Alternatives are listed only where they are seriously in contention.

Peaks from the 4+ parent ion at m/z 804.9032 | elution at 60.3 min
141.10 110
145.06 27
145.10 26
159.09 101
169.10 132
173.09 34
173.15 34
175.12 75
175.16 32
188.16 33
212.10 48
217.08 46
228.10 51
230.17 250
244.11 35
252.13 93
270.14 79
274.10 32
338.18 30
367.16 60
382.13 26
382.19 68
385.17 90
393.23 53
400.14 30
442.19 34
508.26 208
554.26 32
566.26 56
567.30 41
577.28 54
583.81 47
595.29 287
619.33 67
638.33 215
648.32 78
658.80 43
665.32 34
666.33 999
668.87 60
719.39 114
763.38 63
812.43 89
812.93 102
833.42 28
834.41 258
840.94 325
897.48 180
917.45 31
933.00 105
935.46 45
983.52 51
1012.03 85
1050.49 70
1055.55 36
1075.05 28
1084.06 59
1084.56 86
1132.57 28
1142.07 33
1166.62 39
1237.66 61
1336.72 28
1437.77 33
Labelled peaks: none
Peptide matches: none found
Neutral mass: 3215.584 Da

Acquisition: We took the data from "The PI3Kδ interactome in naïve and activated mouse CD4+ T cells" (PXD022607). Taxonomy: Mus musculus. Recorded for this sample: material: CD4+ T cell blasts; extract: streptavidin affinity purification; mixed: p110δ-AviTag vs control pull-down, unstimulated vs TCR-stimulated. The proteins underwent trypsin digestion. Fragment spectra were generated by HCD and measured on Q Exactive Plus.